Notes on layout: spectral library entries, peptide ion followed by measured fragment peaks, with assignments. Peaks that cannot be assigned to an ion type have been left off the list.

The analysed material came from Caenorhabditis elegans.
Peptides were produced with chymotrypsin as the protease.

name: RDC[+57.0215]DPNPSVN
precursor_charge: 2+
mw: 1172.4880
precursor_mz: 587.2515
	133.061[20%] (y1)
	157.097[5%] (int PS-CO)
	167.082[25%] (int PS-H2O)
	185.092[5%] (int PS)
	212.103[11%] (int PN)
	232.130[11%] (y2)
	266.150[6%] (int PSV-H2O)
	284.160[4%] (int PSV)
	416.215[11%] (y4)
	529.182[3%] (b4-H2O)
	547.194[79%] (b4)
	644.247[8%] (b5)
	730.295[14%] (a6)
	741.266[4%] (b6-NH3)
	758.290[100%] (b6)
	914.381[6%] (a8)
	924.364[28%] (b8-H2O)
	942.376[20%] (b8)
	1013.448[10%] (a9)
	1041.437[4%] (b9)
Posterior probability: 99%

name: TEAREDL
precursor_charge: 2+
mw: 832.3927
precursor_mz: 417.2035
	102.055[10%] (E immonium)
	132.102[14%] (y1)
	203.103[66%] (a2)
	231.098[16%] (b2)
	357.189[8%] (int EAR)
	472.216[29%] (int ARED)
	515.247[7%] (y4-NH3)
	532.273[9%] (y4)
	603.310[100%] (y5)
	702.307[7%] (b6)
	714.343[10%] (y6-H2O)
	732.354[39%] (y6)
Posterior probability: 99%

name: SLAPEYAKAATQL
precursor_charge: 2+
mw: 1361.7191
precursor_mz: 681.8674
	132.102[10%] (y1)
	173.129[86%] (a2)
	201.123[100%] (b2)
	242.150[18%] (y2-H2O)
	272.161[15%] (b3)
	298.140[10%] (int APE)
	390.167[27%] (int PEY)
	461.204[25%] (int APEY)
	589.299[16%] (int PEYAK)
	631.378[17%] (y6)
	660.335[21%] (int PEYAKA)
	702.415[16%] (y7)
	865.479[33%] (y8)
	994.521[16%] (y9)
	1073.564[10%] (y10-H2O)
	1091.573[45%] (y10)
Posterior probability: 99%

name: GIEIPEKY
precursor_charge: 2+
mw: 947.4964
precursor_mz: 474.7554
	102.055[5%] (E immonium)
	136.076[10%] (Y immonium)
	143.118[100%] (a2)
	171.113[55%] (b2)
	182.081[13%] (y1)
	183.149[2%] (int IP-CO)
	199.108[13%] (int PE-CO)
	211.144[3%] (int IP)
	215.139[17%] (int IE-CO)
	227.103[36%] (int PE)
	240.134[22%] (int EK-H2O)
	243.134[5%] (int IE)
	258.145[5%] (int EK)
	293.150[7%] (y2-NH3)
	300.156[20%] (b3)
	310.176[50%] (y2)
	337.187[4%] (int PEK-H2O)
	340.187[2%] (int EIP)
	355.198[38%] (int PEK)
	421.208[6%] (y3-H2O)
	439.219[8%] (y3)
	468.282[2%] (int IPEK)
	518.261[4%] (y4-H2O)
	536.271[77%] (y4)
	649.356[7%] (y5)
	760.388[3%] (y6-H2O)
	778.397[3%] (y6)
Posterior probability: 99%